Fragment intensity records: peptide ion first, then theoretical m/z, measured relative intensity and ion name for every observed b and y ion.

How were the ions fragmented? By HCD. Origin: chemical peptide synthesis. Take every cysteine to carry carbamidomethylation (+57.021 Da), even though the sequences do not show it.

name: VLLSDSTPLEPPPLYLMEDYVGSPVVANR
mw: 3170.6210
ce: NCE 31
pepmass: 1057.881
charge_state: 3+
masses: [175.1190, 213.1598, 360.1990, 528.3028, 716.3825, 799.4421, 898.5105, 1010.5140, 1055.5619, 1059.0404, 1061.5739, 1176.6007, 1436.6838, 1549.7679]
heights: [0.24, 0.32, 0.13, 0.13, 0.12, 0.56, 0.28, 0.34, 0.27, 1.00, 0.32, 0.18, 0.16, 0.13]
label: ["y(1)", "b(2)", "y(3)", "b(5)", "b(7)", "y(8)", "y(9)", "y(18)²⁺", "b(10)", "y(19)²⁺", "y(10)", "y(11)", "y(13)", "y(14)"]

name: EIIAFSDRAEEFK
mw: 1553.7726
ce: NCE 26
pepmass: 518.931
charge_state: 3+
masses: [147.1128, 243.1339, 294.1812, 356.2180, 390.2060, 423.2238, 427.2551, 447.7194, 491.2354, 552.2664, 564.7697, 600.2882, 623.3035, 656.8303, 713.3723, 779.4046, 894.4316, 981.4636, 1128.5320]
heights: [0.03, 0.11, 0.10, 0.01, 0.01, 0.01, 0.01, 0.02, 0.28, 0.01, 0.57, 1.00, 0.01, 0.51, 0.01, 0.01, 0.01, 0.01, 0.01]
label: ["y(1)", "b(2)", "y(2)", "b(3)", "y(6)²⁺", "y(3)", "b(4)", "y(7)²⁺", "y(8)²⁺", "y(4)", "y(9)²⁺", "y(10)²⁺", "y(5)", "y(11)²⁺", "y(12)²⁺", "y(6)", "y(7)", "y(8)", "y(9)"]

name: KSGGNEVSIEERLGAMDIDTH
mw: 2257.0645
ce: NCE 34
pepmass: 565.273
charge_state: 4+
masses: [156.0768, 216.1343, 257.1244, 287.1350, 330.1772, 372.1514, 380.1852, 444.2201, 485.2354, 486.2512, 564.7770, 573.2627, 600.2624, 629.2982, 672.3311, 693.8195, 728.8732, 731.3029, 750.3616, 759.3632, 764.3917, 793.8776, 843.4118, 859.3615, 872.4472, 1001.4810, 1001.4898]
heights: [0.90, 0.02, 0.37, 0.07, 0.02, 0.15, 0.03, 0.13, 0.09, 0.04, 0.03, 1.00, 0.10, 0.14, 0.15, 0.30, 0.07, 0.02, 0.14, 0.11, 0.06, 0.49, 0.03, 0.03, 0.03, 0.06, 0.06]
label: ["y(1)", "b(2)", "y(2)", "b(6)²⁺", "b(4)", "y(3)", "b(8)²⁺", "b(5)", "y(4)", "b(14)³⁺", "y(10)²⁺", "b(6)", "y(5)", "y(11)²⁺", "b(7)", "y(12)²⁺", "b(14)²⁺", "y(6)", "y(13)²⁺", "b(8)", "b(15)²⁺", "y(14)²⁺", "y(15)²⁺", "y(8)", "b(9)", "b(19)²⁺", "b(10)"]

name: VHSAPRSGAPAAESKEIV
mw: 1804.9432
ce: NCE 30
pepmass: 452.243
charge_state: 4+
masses: [118.0863, 231.1703, 237.1346, 324.1666, 395.2037, 396.7092, 423.7320, 432.2278, 480.7541, 488.3079, 516.2727, 525.9340, 551.7913, 563.6287, 575.3399, 616.3126, 659.8286, 704.3825, 723.8760, 775.4196, 863.4482, 1031.5381]
heights: [0.23, 0.03, 0.48, 0.05, 0.02, 0.03, 0.04, 1.00, 0.09, 0.05, 0.47, 0.10, 0.17, 0.02, 0.17, 0.10, 0.05, 0.10, 0.02, 0.05, 0.09, 0.03]
label: ["y(1)", "y(2)", "b(2)", "b(3)", "b(4)", "b(8)²⁺", "y(8)²⁺", "b(9)²⁺", "b(10)²⁺", "y(4)", "b(11)²⁺", "b(16)³⁺", "b(12)²⁺", "b(17)³⁺", "y(5)", "b(13)²⁺", "b(14)²⁺", "y(6)", "b(15)²⁺", "y(7)", "b(9)", "b(11)"]

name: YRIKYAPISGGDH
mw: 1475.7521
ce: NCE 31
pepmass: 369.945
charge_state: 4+
masses: [156.0768, 236.5930, 271.1037, 293.1350, 320.1717, 328.1252, 362.7107, 385.1466, 398.2292, 433.2558, 446.7556, 472.1786, 503.2976, 561.3508, 585.2627, 724.4141, 795.4512]
heights: [1.00, 0.04, 0.14, 0.02, 0.07, 0.12, 0.06, 0.28, 0.68, 0.19, 0.20, 0.47, 0.03, 0.10, 0.02, 0.03, 0.10]
label: ["y(1)", "y(5)²⁺", "y(2)", "y(6)²⁺", "b(2)", "y(3)", "b(5)²⁺", "y(4)", "b(6)²⁺", "b(3)", "b(7)²⁺", "y(5)", "b(8)²⁺", "b(4)", "y(6)", "b(5)", "b(6)"]

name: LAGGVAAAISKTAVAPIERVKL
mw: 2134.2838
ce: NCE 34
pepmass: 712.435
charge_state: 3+
masses: [132.1019, 185.1284, 242.1499, 260.1969, 299.1714, 427.7766, 540.3140, 611.3511, 644.4090, 757.4930, 854.5458, 869.5329, 925.5829, 976.0886, 1011.6071, 1024.6514, 1095.6885, 1196.7361, 1411.8632]
heights: [0.84, 0.72, 0.48, 0.24, 0.38, 0.40, 0.17, 0.26, 0.20, 0.19, 1.00, 0.41, 0.68, 0.60, 0.51, 0.43, 0.34, 0.74, 0.38]
label: ["y(1)", "b(2)", "b(3)", "y(2)", "b(4)", "y(7)²⁺", "b(7)", "b(8)", "y(5)", "y(6)", "y(7)", "y(17)²⁺", "y(8)", "y(20)²⁺", "y(21)²⁺", "y(9)", "y(10)", "y(11)", "y(13)"]

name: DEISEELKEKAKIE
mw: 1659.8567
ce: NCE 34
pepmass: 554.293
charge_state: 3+
masses: [148.0604, 245.0768, 261.1445, 294.6894, 358.1609, 359.2107, 389.2395, 423.2582, 445.1929, 460.2766, 479.8002, 544.3215, 588.3715, 608.8428, 652.3588, 703.2781, 708.9009, 717.4141, 757.4091, 773.4222, 845.5091, 958.5931, 1087.6357]
heights: [0.13, 1.00, 0.18, 0.01, 0.04, 0.01, 0.06, 0.02, 0.01, 0.04, 0.06, 0.06, 0.03, 0.09, 0.63, 0.01, 0.36, 0.04, 0.01, 0.01, 0.04, 0.02, 0.01]
label: ["y(1)", "b(2)", "y(2)", "y(5)²⁺", "b(3)", "y(6)²⁺", "y(3)", "y(7)²⁺", "b(4)", "y(4)", "y(8)²⁺", "y(9)²⁺", "y(5)", "y(10)²⁺", "y(11)²⁺", "b(6)", "y(12)²⁺", "y(6)", "b(13)²⁺", "y(13)²⁺", "y(7)", "y(8)", "y(9)"]

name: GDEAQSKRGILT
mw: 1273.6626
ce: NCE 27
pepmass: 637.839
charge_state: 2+
masses: [120.0655, 173.0557, 233.1496, 302.0983, 346.2336, 373.1354, 387.7452, 403.2551, 436.7147, 451.7745, 465.2254, 487.2931, 501.1940, 521.7675, 551.8144, 559.3562, 578.3094, 588.2260, 609.3279, 687.4512, 716.3210, 774.4832, 872.4221, 902.5418, 929.4435, 973.5789, 1042.5276, 1155.6117]
heights: [0.04, 0.24, 0.16, 0.35, 0.01, 0.23, 0.01, 0.01, 0.03, 0.09, 0.03, 0.38, 0.07, 0.41, 1.00, 0.12, 0.82, 0.04, 0.06, 0.08, 0.01, 0.23, 0.03, 0.14, 0.01, 0.06, 0.07, 0.01]
label: ["y(1)", "b(2)", "y(2)", "b(3)", "y(3)", "b(4)", "y(7)²⁺", "y(4)", "b(8)²⁺", "y(8)²⁺", "b(9)²⁺", "y(9)²⁺", "b(5)", "b(10)²⁺", "y(10)²⁺", "y(5)", "b(11)²⁺", "b(6)", "y(11)²⁺", "y(6)", "b(7)", "y(7)", "b(8)", "y(8)", "b(9)", "y(9)", "b(10)", "b(11)"]

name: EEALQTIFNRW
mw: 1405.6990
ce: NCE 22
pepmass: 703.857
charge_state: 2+
masses: [205.0972, 259.0925, 330.1296, 361.1983, 443.2137, 475.2412, 482.7536, 539.2957, 571.2722, 574.8142, 601.8118, 622.3096, 639.3355, 672.3199, 735.3937, 785.4039, 836.4413, 932.4724, 964.4999, 1046.5153, 1077.5840, 1148.6211, 1202.6165, 1277.6637]
heights: [0.07, 0.19, 0.41, 0.11, 0.22, 0.28, 0.08, 0.07, 0.17, 0.07, 0.17, 1.00, 0.06, 0.11, 0.36, 0.08, 0.75, 0.02, 0.54, 0.01, 0.14, 0.14, 0.03, 0.01]
label: ["y(1)", "b(2)", "b(3)", "y(2)", "b(4)", "y(3)", "y(7)²⁺", "y(8)²⁺", "b(5)", "y(9)²⁺", "b(10)²⁺", "y(4)", "y(10)²⁺", "b(6)", "y(5)", "b(7)", "y(6)", "b(8)", "y(7)", "b(9)", "y(8)", "y(9)", "b(10)", "y(10)"]

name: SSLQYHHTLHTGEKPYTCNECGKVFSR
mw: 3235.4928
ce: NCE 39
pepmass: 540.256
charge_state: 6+
masses: [175.0713, 175.1190, 254.6475, 262.1510, 288.1554, 318.6950, 347.2057, 409.2194, 416.2140, 427.2211, 477.7250, 491.7424, 508.2878, 539.9098, 548.7639, 579.2773, 582.6081, 602.7965, 627.3077, 628.7792, 636.3828, 644.6295, 653.3204, 678.3120, 679.3030, 693.4042, 716.3362, 723.9984, 746.3524, 752.3481, 760.8347, 809.3610, 853.4349, 873.4085, 966.4406, 982.4775, 1016.9644, 1096.5204, 1256.5510, 1357.5988, 1520.6621, 1617.7148]
heights: [0.31, 0.37, 0.02, 0.28, 0.01, 0.04, 0.04, 1.00, 0.05, 0.22, 0.01, 0.05, 0.96, 0.05, 0.09, 0.02, 0.02, 0.02, 0.02, 0.12, 0.12, 0.01, 0.02, 0.03, 0.21, 0.35, 0.02, 0.02, 0.03, 0.04, 0.09, 0.22, 0.28, 0.04, 0.03, 0.11, 0.02, 0.12, 0.06, 0.08, 0.02, 0.04]
label: ["b(2)", "y(1)", "y(4)²⁺", "y(2)", "b(3)", "y(5)²⁺", "y(6)²⁺", "y(3)", "b(4)", "y(7)²⁺", "b(8)²⁺", "y(8)²⁺", "y(4)", "y(13)³⁺", "y(9)²⁺", "b(5)", "y(14)³⁺", "b(10)²⁺", "b(16)³⁺", "y(10)²⁺", "y(5)", "y(16)³⁺", "b(11)²⁺", "y(17)³⁺", "y(11)²⁺", "y(6)", "b(6)", "y(18)³⁺", "b(13)²⁺", "b(19)³⁺", "y(12)²⁺", "y(13)²⁺", "y(7)", "y(14)²⁺", "y(16)²⁺", "y(8)", "y(17)²⁺", "y(9)", "y(10)", "y(11)", "y(12)", "y(13)"]

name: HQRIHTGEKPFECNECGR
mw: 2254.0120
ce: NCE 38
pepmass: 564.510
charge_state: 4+
masses: [175.1190, 211.6166, 232.1404, 266.1248, 392.1711, 480.2439, 521.2137, 544.2914, 584.7291, 635.2566, 672.3688, 706.6583, 795.2872, 924.3298, 959.4806, 1071.3982, 1168.4510]
heights: [0.38, 0.22, 0.31, 0.17, 0.62, 0.58, 0.36, 0.45, 0.19, 1.00, 0.23, 0.23, 0.92, 0.61, 0.21, 0.25, 0.64]
label: ["y(1)", "b(3)²⁺", "y(2)", "b(2)", "y(3)", "b(8)²⁺", "y(4)", "b(9)²⁺", "y(9)²⁺", "y(5)", "b(5)", "y(17)³⁺", "y(6)", "y(7)", "b(8)", "y(8)", "y(9)"]

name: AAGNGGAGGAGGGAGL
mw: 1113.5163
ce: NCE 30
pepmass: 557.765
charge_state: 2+
masses: [132.1019, 143.0815, 189.1234, 200.1030, 260.1605, 314.1459, 317.1819, 371.1674, 428.1888, 431.2249, 499.2259, 613.2689, 616.3049, 684.3060, 741.3275, 798.3489, 855.3704, 926.4075, 983.4290]
heights: [0.68, 0.07, 1.00, 0.05, 0.10, 0.10, 0.28, 0.15, 0.19, 0.11, 0.05, 0.10, 0.08, 0.06, 0.13, 0.06, 0.38, 0.10, 0.16]
label: ["y(1)", "b(2)", "y(2)", "b(3)", "y(3)", "b(4)", "y(4)", "b(5)", "b(6)", "y(6)", "b(7)", "b(9)", "y(9)", "b(10)", "b(11)", "b(12)", "b(13)", "b(14)", "b(15)"]

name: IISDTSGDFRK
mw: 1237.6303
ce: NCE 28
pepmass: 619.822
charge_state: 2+
masses: [147.1128, 227.1754, 303.2139, 314.2074, 355.1850, 405.7089, 429.2344, 450.2823, 463.2223, 506.7383, 530.2820, 563.2804, 565.3093, 622.3307, 709.3628, 789.3625, 810.4105, 925.4374, 1012.4694, 1092.5320, 1125.5535]
heights: [0.01, 0.22, 0.01, 0.03, 0.01, 0.04, 0.02, 0.13, 0.02, 0.25, 0.02, 0.17, 0.01, 0.07, 0.13, 0.01, 0.18, 0.11, 1.00, 0.01, 0.07]
label: ["y(1)", "b(2)", "y(2)", "b(3)", "y(6)²⁺", "y(7)²⁺", "b(4)", "y(3)", "y(8)²⁺", "y(9)²⁺", "b(5)", "y(10)²⁺", "y(4)", "y(5)", "y(6)", "b(8)", "y(7)", "y(8)", "y(9)", "b(10)", "y(10)"]